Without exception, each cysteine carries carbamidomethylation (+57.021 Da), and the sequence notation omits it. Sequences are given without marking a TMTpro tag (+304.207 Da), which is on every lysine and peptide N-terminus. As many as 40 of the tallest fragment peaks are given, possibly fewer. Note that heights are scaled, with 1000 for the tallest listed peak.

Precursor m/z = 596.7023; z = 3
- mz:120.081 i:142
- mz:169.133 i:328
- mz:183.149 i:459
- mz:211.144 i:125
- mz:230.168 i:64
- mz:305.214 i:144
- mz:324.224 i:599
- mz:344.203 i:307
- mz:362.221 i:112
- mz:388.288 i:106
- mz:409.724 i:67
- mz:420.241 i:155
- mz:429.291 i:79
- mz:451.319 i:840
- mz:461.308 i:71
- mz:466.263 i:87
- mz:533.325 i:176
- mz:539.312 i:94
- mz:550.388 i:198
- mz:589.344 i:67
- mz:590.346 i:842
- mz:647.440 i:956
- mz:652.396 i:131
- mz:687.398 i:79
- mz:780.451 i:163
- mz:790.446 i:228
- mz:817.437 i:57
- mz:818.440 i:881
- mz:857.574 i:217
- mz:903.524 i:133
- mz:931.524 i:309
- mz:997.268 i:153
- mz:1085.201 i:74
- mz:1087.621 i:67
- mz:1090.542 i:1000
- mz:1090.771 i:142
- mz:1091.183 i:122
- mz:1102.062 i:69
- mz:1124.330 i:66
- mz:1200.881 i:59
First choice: DLGPMIPLPVK (firm)
Molecular formula: C71[13C]14H144N14[15N]4O20S | Bonds covered: 9 of 10 | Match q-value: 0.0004 | Source protein: Microtubule-associated protein 6 (MAP6, Q96JE9) | Location: 495-505 | Protein's organism: Homo sapiens | Observed mass: 1787.085 Da
Fragment assignments:
- mz:120.081 i:142 id:?
- mz:169.133 i:328 id:?
- mz:183.149 i:459 id:internal IP-CO
- mz:211.144 i:125 id:internal IP
- mz:230.168 i:64 id:?
- mz:305.214 i:144 id:intact tag
- mz:324.224 i:599 id:y3++
- mz:344.203 i:307 id:?
- mz:362.221 i:112 id:?
- mz:388.288 i:106 id:?
- mz:409.724 i:67 id:?
- mz:420.241 i:155 id:b1+
- mz:429.291 i:79 id:y5++
- mz:451.319 i:840 id:y1+
- mz:461.308 i:71 id:?
- mz:466.263 i:87 id:?
- mz:533.325 i:176 id:b2+
- mz:539.312 i:94 id:?
- mz:550.388 i:198 id:y2+
- mz:589.344 i:67 id:?
- mz:590.346 i:842 id:b3+
- mz:647.440 i:956 id:y3+
- mz:652.396 i:131 id:?
- mz:687.398 i:79 id:b4+
- mz:780.451 i:163 id:?
- mz:790.446 i:228 id:a5+
- mz:817.437 i:57 id:?
- mz:818.440 i:881 id:b5+
- mz:857.574 i:217 id:y5+
- mz:903.524 i:133 id:a6+
- mz:931.524 i:309 id:b6+
- mz:997.268 i:153 id:?
- mz:1085.201 i:74 id:?
- mz:1087.621 i:67 id:?
- mz:1090.542 i:1000 id:?
- mz:1090.771 i:142 id:?
- mz:1091.183 i:122 id:?
- mz:1102.062 i:69 id:?
- mz:1124.330 i:66 id:?
- mz:1200.881 i:59 id:?

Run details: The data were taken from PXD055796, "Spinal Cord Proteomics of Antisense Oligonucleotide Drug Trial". Material from Homo sapiens was analysed. Experimental condition: run type: fraction series; material: spinal cord tissue; extract: high-pH reversed-phase peptide fraction; fraction: 28. Cleavage enzyme: trypsin. Which instrument and fragmentation? Orbitrap Astral and HCD.